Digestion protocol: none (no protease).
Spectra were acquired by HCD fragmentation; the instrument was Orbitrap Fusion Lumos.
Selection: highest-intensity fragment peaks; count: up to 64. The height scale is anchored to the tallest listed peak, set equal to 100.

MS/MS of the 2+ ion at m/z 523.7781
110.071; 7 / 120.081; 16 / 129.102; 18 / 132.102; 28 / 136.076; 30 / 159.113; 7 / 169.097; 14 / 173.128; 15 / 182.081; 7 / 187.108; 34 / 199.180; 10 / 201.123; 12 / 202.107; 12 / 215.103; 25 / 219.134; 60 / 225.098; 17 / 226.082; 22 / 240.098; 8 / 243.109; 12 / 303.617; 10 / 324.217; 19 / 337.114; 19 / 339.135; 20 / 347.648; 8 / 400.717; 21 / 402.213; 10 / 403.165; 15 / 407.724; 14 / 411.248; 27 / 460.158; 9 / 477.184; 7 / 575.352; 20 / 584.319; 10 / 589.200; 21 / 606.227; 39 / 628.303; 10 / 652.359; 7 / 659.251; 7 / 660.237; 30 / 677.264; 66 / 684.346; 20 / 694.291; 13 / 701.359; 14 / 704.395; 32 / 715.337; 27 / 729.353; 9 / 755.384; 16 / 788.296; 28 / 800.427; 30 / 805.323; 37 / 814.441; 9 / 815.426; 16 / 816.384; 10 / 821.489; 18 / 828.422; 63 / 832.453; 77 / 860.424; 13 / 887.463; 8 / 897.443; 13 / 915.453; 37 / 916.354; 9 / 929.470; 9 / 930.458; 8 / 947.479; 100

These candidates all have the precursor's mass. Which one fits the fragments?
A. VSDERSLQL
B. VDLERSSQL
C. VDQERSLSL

It is C, VDQERSLSL. Matched b and y ions: 4 for A, 5 for B and 11 for C.

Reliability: 99%
Interpreted peaks: y1 (132.102); y2 (219.134); y5 (575.352); y6 (704.395); y7 (832.453); y8 (947.479); b2 (215.103); b5 (628.303); b6 (715.337); b7 (828.422); b8 (915.453); y2-H2O (201.123); y7-H2O (814.441); y7-NH3 (815.426); y7-H2O^2+ (407.724); y8-H2O (929.470); y8-NH3 (930.458); b8-H2O (897.443); a2 (187.108); a7 (800.427); a8 (887.463)